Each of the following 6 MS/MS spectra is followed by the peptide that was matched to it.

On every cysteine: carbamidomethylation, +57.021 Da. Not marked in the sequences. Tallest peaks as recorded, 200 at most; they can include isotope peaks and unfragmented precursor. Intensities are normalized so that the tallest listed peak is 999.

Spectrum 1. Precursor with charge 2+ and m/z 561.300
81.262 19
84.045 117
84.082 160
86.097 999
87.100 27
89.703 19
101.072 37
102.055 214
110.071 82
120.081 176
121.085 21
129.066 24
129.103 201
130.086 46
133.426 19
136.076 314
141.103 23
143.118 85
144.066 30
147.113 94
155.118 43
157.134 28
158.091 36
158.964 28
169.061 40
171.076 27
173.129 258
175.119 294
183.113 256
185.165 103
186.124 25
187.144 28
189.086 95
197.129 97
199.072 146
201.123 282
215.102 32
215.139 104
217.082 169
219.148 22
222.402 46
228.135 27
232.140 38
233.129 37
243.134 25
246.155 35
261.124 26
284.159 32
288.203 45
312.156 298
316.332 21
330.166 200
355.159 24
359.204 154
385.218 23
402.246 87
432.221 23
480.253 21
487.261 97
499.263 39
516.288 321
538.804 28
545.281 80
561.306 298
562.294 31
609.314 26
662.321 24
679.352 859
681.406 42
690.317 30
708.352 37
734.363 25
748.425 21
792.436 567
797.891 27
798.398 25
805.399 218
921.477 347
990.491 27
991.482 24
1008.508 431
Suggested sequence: LSELYNNLR (high, 99%)
Fragment matches:
immonium E-H2O 84.045
immonium L/I 86.097
immonium L/I 13C 87.100
immonium E 102.055
immonium Y 136.076
y1-NH3 158.091
a2 173.129
y1 175.119
b2-H2O 183.113
SE-CO internal 189.086
SE-H2O internal 199.072
b2 201.123
EL-CO internal 215.139
SE internal 217.082
NL internal 228.135
EL internal 243.134
y2 288.203
b3-H2O 312.156
b3 330.166
y3-NH3 385.218
y3 402.246
y4-NH3 499.263
y4 516.288
y5-NH3 662.321
y5 679.352
y6 792.436
y7 921.477
y8-H2O 990.491
y8-NH3 991.482
y8 1008.508

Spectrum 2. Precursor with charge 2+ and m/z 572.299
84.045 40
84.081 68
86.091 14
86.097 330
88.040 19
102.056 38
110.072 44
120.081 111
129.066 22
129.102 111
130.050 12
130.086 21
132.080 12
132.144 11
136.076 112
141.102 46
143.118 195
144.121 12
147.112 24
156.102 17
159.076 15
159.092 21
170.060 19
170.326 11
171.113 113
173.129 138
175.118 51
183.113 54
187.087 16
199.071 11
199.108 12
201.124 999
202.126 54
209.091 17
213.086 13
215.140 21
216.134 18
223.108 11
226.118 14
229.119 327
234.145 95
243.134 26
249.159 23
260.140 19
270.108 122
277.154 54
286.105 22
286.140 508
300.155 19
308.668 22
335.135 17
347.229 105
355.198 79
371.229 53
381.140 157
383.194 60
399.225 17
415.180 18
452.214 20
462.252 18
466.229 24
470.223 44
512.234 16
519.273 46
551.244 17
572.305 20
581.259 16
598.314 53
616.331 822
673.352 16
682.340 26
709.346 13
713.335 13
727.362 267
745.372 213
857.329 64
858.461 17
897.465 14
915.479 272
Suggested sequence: DLGIEPGDISK (high, 99%)
Fragment matches:
immonium E-H2O 84.045
immonium K-NH3 84.081
immonium L/I 86.097
a1 88.040
immonium E 102.056
y1-H2O 129.102
y1-NH3 130.086
LG-CO internal 143.118
LG-CO internal 13C 144.121
y1 147.112
LG internal 171.113
a2 201.124
a2 13C 202.126
IE-CO internal 215.140
y2-H2O 216.134
b2 229.119
y2 234.145
IE internal 243.134
y5^2 260.140
PGD internal 270.108
b3 286.140
y6-NH3^2 300.155
y6^2 308.668
y3 347.229
a4 371.229
PGDI internal 383.194
b4 399.225
y4 462.252
PGDIS internal 470.223
y5 519.273
y6-H2O 598.314
y6 616.331
b7 682.340
y7-H2O 727.362
y7 745.372
y8 858.461
y9-H2O 897.465
y9 915.479

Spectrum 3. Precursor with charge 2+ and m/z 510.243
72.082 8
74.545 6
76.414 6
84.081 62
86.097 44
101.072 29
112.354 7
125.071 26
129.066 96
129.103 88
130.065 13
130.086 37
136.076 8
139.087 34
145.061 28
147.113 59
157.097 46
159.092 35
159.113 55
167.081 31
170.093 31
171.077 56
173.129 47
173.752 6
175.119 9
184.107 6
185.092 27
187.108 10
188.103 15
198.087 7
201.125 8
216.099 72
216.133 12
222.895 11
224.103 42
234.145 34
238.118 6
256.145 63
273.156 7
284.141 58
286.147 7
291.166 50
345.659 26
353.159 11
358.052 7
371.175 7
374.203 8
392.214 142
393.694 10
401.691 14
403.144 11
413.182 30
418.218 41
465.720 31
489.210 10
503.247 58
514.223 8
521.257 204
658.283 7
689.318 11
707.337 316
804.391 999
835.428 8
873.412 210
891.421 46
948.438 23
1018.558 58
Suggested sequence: AGSPWETGSK (high, 99%)
Fragment matches:
immonium K-NH3 84.081
a2 101.072
b2 129.066
y1-H2O 129.103
y1-NH3 130.086
GS internal 145.061
y1 147.113
SP-CO internal 157.097
immonium W 159.092
SP-H2O internal 167.081
SP internal 185.092
a3 188.103
b3-H2O 198.087
b3 216.099
y2-H2O 216.133
y2 234.145
PW-CO internal 256.145
y3-H2O 273.156
PW internal 284.141
y3 291.166
y6-NH3^2 345.659
SPW-H2O internal 353.159
SPW internal 371.175
y4-H2O 374.203
y4 392.214
y7-H2O^2 393.694
PWE internal 413.182
y9-H2O^2 465.720
y5-H2O 503.247
y5 521.257
PWETGS internal 658.283
y6 707.337
y7 804.391
y8-H2O 873.412
y8 891.421
y9 948.438

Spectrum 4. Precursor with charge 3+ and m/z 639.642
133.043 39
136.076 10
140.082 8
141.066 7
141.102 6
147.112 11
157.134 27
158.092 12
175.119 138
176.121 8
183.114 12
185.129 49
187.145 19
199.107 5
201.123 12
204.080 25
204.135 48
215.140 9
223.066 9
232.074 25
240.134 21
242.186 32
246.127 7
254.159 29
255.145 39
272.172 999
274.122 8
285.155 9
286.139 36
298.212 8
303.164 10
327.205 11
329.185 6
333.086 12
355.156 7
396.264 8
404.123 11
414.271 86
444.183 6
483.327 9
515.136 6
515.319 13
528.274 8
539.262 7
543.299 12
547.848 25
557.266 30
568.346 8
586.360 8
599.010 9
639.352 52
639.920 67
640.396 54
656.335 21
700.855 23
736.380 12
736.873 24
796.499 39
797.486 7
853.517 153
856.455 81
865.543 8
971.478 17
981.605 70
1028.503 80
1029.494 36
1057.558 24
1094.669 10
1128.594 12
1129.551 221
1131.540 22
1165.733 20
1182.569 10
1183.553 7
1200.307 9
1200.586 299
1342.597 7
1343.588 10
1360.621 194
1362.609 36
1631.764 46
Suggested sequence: GDICATGDSLVIGDRDPR (fairly high, 90%)
Fragment matches:
immonium C(cam) 133.043
y1-NH3 158.092
y1 175.119
y1 13C 176.121
SL-H2O internal 183.114
SL internal 201.123
CA-CO internal 204.080
CA internal 232.074
IC-CO internal 246.127
y2-H2O 254.159
y2-NH3 255.145
y2 272.172
IC internal 274.122
b3 286.139
GDRD internal 444.183
y4 543.299
y13^2 700.855
y14^2 736.380
y15 1631.764

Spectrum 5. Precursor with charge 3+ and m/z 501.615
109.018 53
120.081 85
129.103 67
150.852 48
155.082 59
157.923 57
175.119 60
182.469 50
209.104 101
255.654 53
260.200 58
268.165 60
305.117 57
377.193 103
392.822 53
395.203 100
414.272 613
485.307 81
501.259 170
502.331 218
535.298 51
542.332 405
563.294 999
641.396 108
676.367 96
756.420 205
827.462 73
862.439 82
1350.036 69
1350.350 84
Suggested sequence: HAVSPALADVGAPGLK (high, 99%)
Fragment matches:
y1-H2O 129.103
PG internal 155.082
b2 209.104
y2 260.200
PGL internal 268.165
b4-H2O 377.193
b4 395.203
y4 414.272
y5 485.307
a6 535.298
y6 542.332
b6 563.294
y7 641.396
b7 676.367
y8 756.420
y9 827.462
b9 862.439

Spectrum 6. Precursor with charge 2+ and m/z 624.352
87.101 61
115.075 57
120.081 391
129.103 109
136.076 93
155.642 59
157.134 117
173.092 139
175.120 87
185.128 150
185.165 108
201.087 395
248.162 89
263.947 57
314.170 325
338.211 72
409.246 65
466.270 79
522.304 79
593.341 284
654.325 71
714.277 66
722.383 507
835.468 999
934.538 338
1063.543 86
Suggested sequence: EALVLEASFLR (high, 99%)
Fragment matches:
immonium F 120.081
AL-CO internal 157.134
a2 173.092
y1 175.120
AL internal 185.128
b2 201.087
b3 314.170
y4 522.304
y5 593.341
y6 722.383
y7 835.468
y8 934.538

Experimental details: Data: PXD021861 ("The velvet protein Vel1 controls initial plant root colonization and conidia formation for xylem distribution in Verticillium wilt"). The sample originates from Verticillium dahliae JR2. The study characterises the four velvet proteins of the plant-pathogenic fungus Verticillium dahliae (Vel1, Vel2, Vel3, Vos1) in development, secondary metabolism and tomato infection. For the proteomics part, GFP-tagged velvet proteins were affinity-purified from vegetative mycelium with GFP-Trap beads and compared with free GFP and wild-type controls to find interaction partners. Enzyme used for proteolysis: trypsin. The data come from Q Exactive HF. Charge deconvolution was applied to those fragments whose charge was readable.